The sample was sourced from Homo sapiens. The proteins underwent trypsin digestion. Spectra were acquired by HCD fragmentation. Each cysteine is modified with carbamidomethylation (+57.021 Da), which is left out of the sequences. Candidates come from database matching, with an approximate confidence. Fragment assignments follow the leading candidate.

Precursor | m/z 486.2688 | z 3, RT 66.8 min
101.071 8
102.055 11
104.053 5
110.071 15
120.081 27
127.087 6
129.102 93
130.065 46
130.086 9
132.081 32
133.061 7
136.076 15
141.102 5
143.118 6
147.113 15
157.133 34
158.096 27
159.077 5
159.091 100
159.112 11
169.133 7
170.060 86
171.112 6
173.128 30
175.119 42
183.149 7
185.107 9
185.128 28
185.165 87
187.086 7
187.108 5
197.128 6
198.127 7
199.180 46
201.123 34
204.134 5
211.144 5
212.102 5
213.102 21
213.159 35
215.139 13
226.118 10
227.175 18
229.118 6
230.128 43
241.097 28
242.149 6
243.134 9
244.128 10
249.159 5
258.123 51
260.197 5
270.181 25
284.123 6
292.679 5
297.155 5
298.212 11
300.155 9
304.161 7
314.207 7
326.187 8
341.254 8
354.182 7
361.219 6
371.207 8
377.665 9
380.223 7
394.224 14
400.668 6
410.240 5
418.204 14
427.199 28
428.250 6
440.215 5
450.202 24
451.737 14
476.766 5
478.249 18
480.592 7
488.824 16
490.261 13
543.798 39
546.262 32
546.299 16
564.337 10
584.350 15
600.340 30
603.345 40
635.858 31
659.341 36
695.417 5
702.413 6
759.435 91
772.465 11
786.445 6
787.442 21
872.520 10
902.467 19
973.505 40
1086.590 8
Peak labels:
101.071 Imm-Q
102.055 Imm-E
159.091 Imm-W
175.119 y1
230.128 a2
258.123 b2
298.212 internal-ALI
300.155 internal-IAD
304.161 y2
371.207 b3
394.224 y6++
418.204 y3
428.250 internal-IADK
451.737 y7++
478.249 y8-H2O++
480.592 p-NH3+++
543.798 y9++
546.262 y4
600.340 y10++
635.858 y11++
659.341 y5
787.442 y6
902.467 y7
973.505 y8
1086.590 y9
Best hit: WALIADKLQNER
ID confidence: 0.99
Modified residues: none
Molecular formula: C65H105N19O19
Cleavages seen: 11 of 11
From protein: Nebulin (NEB, P20929)
Location: 5734-5745
Organism: Homo sapiens
Stretches of unproven order: none